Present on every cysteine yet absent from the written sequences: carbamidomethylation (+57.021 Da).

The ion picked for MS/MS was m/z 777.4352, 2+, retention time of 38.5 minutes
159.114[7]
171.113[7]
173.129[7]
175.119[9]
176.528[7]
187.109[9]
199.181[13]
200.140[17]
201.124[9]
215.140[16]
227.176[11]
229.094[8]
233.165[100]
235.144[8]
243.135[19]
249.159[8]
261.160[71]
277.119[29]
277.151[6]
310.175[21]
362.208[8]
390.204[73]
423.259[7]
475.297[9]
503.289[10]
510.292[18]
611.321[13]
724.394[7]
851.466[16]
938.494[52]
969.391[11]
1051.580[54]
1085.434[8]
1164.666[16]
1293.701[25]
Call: LFEIISNNLSIYK
Certainty: 99%
Theoretical neutral mass: 1552.8501 Da; Intensity explained: 82%; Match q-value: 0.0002; Residues the ladder does not order: L1-F2, N7-L9, Y12-K13
Peak assignments:
159.114[7] [?]
171.113[7] [?]
173.129[7] [int. IS-CO]
175.119[9] [?]
176.528[7] [?]
187.109[9] [?]
199.181[13] [int. II-CO]
200.140[17] [?]
201.124[9] [int. IS]
215.140[16] [int. EI-CO]
227.176[11] [int. II]
229.094[8] [int. NN]
233.165[100] [a2]
235.144[8] [?]
243.135[19] [int. EI]
249.159[8] [?]
261.160[71] [b2]
277.119[29] [int. FE]
277.151[6] [?]
310.175[21] [y2]
362.208[8] [a3]
390.204[73] [b3]
423.259[7] [y3]
475.297[9] [?]
503.289[10] [b4]
510.292[18] [y4]
611.321[13] [?]
724.394[7] [?]
851.466[16] [y7]
938.494[52] [y8]
969.391[11] [?]
1051.580[54] [y9]
1085.434[8] [?]
1164.666[16] [y10]
1293.701[25] [y11]

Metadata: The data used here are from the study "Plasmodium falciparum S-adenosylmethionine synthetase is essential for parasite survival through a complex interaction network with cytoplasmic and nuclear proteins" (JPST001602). The study characterises S-adenosylmethionine synthetase (PfSAMS) of Plasmodium falciparum with a conditional knockdown and proximity-dependent biotin identification (BioID). Parasite lines expressing PfSAMS fused to GFP-BirA were biotin-labelled, and biotinylated proteins from schizonts or gametocytes were enriched on streptavidin and compared with controls to define the PfSAMS interaction network. Sample details: organism: Plasmodium falciparum; strain: NF54; extract: streptavidin pull-down of biotinylated proteins; method: nanoLC-MS/MS Orbitrap Exploris 480 DDA positive mode. Enzyme used for proteolysis: trypsin. How were the ions fragmented? By HCD.